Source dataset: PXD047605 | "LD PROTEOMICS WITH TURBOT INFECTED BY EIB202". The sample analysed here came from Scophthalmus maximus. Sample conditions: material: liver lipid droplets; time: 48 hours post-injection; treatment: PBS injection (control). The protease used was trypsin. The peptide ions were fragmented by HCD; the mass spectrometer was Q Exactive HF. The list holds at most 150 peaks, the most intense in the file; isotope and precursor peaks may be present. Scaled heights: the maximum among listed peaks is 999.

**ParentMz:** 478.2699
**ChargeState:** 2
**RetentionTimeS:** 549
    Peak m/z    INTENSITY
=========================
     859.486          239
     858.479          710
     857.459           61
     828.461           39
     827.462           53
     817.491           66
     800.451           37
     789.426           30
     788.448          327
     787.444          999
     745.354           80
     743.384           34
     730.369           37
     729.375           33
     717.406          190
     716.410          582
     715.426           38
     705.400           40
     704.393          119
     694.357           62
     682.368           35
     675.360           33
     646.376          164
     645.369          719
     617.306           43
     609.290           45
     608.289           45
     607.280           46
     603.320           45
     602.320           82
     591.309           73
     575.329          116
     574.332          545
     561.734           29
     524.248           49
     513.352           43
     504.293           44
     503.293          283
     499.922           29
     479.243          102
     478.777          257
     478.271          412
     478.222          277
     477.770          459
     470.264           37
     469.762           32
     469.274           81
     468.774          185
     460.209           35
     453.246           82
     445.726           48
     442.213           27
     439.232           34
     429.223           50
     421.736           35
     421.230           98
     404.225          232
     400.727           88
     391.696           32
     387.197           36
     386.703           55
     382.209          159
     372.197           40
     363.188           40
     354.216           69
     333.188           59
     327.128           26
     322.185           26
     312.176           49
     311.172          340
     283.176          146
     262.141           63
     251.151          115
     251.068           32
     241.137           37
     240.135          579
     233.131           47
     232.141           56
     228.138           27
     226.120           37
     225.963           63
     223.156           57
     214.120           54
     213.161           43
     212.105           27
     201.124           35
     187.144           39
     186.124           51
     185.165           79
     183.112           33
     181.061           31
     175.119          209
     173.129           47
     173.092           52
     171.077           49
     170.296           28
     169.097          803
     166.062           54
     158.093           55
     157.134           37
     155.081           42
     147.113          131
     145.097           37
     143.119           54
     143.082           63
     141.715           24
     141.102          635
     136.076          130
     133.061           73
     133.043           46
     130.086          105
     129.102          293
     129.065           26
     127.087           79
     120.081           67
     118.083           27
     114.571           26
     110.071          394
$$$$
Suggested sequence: PAAAAAVATGR
Confidence in the match: 0.99
Modified residues: none; Error: +0.6 ppm; Share of listed intensity explained: 62%; Cleavages seen: 10 of 10; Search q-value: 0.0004; Observed mass: 954.525 Da; Residues the ladder does not order: none
Peak identities: 175.12 [y1 +R]; 232.14 [y2 +G]; 333.19 [y3 +T]; 404.23 [y4 +A]; 503.29 [y5 +V]; 574.33 [y6 +A]; 645.37 [y7 +A]; 716.41 [y8 +A]; 787.44 [y9 +A]; 858.48 [y10 +A]; 169.10 [b2 +PA]; 240.14 [b3 +A]; 311.17 [b4 +A]; 382.21 [b5 +A]; 453.25 [b6 +A]; 158.09 [y1-NH3]; 387.20 [y4-NH3]; 421.23 [y10-NH3++]; 141.10 [a2]; 283.18 [a4]; 354.22 [a5]; 469.76 [parent-NH3++]; 478.27 [parent++]; 143.08 [AA internal]; 145.10 [AT-CO internal]; 155.08 [AT-H2O internal]; 173.09 [AT internal]; 214.12 [AAA internal]; 241.14 [b3 13C]; 312.18 [b4 13C]; 421.74 [y10-NH3++ 13C]; 470.26 [parent-NH3++ 13C]; 478.78 [parent++ 13C]; 504.29 [y5 13C]; 646.38 [y7 13C]; 788.45 [y9 13C]; 859.49 [y10 13C]